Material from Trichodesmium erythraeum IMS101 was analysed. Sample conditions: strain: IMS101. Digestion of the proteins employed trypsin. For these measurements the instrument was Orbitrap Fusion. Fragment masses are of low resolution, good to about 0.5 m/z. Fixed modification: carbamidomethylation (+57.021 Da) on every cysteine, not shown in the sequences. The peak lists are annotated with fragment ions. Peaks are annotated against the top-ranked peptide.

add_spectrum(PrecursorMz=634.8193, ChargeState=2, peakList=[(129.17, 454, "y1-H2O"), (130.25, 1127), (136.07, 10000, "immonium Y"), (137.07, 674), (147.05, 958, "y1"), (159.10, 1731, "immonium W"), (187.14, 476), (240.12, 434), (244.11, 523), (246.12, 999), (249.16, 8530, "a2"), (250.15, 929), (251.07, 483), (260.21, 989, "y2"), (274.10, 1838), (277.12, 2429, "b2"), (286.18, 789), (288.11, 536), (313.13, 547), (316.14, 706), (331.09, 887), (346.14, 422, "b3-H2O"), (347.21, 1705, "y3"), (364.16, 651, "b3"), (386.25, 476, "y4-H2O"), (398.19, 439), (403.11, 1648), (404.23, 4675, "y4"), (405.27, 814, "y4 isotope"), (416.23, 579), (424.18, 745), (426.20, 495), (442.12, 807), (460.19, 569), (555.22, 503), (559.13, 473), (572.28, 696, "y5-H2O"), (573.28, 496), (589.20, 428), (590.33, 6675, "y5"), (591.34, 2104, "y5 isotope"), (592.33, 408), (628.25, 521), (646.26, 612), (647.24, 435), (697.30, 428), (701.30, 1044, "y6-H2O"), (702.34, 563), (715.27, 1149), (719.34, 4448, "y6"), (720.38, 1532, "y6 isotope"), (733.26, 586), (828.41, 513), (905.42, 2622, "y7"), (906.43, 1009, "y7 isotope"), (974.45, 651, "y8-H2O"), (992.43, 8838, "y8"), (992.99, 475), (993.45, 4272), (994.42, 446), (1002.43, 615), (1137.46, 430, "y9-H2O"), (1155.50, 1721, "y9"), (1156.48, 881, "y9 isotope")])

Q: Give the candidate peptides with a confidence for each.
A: LYSWEWGSIK
How sure: almost certain
Other possibilities: -

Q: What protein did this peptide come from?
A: MscS Mechanosensitive ion channel (Tery_4761, Q10VK9), residues 250 to 259.

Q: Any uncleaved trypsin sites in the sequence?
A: No, none.

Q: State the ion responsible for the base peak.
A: Peak at m/z 136.07, assigned immonium Y: the immonium ion of tyrosine.

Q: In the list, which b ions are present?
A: b2 and b3.